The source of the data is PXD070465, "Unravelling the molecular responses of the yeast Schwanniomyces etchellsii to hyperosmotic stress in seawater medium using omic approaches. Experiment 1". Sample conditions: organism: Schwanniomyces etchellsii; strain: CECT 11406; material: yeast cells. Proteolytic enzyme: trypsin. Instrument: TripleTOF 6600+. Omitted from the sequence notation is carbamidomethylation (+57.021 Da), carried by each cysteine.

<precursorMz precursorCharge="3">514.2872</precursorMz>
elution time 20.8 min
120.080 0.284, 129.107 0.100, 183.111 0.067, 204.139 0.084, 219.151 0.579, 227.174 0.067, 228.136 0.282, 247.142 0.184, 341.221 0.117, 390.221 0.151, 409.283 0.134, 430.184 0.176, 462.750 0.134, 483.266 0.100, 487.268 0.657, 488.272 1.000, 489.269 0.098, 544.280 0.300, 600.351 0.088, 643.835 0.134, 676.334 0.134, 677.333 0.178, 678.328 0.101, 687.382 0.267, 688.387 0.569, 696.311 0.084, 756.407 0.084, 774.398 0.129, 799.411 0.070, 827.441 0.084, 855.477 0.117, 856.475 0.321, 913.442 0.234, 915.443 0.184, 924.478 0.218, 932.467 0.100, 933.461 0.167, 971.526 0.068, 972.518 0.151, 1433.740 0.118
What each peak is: 756.41 (y6) | 827.44 (y7 +A) | 924.48 (y8 +P) | 462.75 (y8++) | 544.28 (y9++ +Y) | 228.14 (b2 +LN) | 341.22 (b3 +L) | 600.35 (b5-NH3)
Call: LNLIYPATETHIR
Certainty: firm
Monoisotopic mass: 1539.8409 Da; Precursor mass error: -0.7 ppm; Matched intensity: 16%; Cleavages seen: 6 of 12; Order not fixed by the main ion series: L1-N2, T8-R13